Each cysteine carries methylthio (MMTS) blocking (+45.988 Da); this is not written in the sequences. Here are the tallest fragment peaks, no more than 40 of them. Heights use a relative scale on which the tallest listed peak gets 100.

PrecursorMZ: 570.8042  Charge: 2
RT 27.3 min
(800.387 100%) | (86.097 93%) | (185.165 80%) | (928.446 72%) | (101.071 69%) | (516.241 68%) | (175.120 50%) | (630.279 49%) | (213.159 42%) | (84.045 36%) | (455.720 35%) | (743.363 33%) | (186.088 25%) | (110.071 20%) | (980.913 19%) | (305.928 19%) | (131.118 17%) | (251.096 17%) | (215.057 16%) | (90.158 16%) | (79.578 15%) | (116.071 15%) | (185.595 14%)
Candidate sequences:
  VLQGLNPEDR - confident
Elemental formula: C48H81N15O17
Calculated mass: 1139.5935 Da
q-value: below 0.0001
From protein: Delta-1-pyrroline-5-carboxylate synthase (LOC103511889, A0A3Q0J2Y8)
Neutral mass: 1139.594 Da
Order not fixed by the main ion series: V1-L2, P7-D9
Ions assigned:
(800.387 100%) "y7" | (86.097 93%) "L/I immonium" | (185.165 80%) "a2" | (928.446 72%) "y8" | (101.071 69%) "Q immonium" | (516.241 68%) "y4" | (175.120 50%) "y1" | (630.279 49%) "y5" | (213.159 42%) "b2" | (84.045 36%) "E-H2O immonium" | (455.720 35%) "y8-H2O^2" | (743.363 33%) "y6" | (186.088 25%) "internal QG" | (110.071 20%) "?" | (980.913 19%) "?" | (305.928 19%) "?" | (131.118 17%) "?" | (251.096 17%) "?" | (215.057 16%) "?" | (90.158 16%) "?" | (79.578 15%) "?" | (116.071 15%) "?" | (185.595 14%) "?"

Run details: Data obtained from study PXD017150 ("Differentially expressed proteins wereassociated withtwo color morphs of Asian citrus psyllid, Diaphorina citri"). Taxon: Diaphorina citri. The sample was digested using trypsin. Measured on Q Exactive.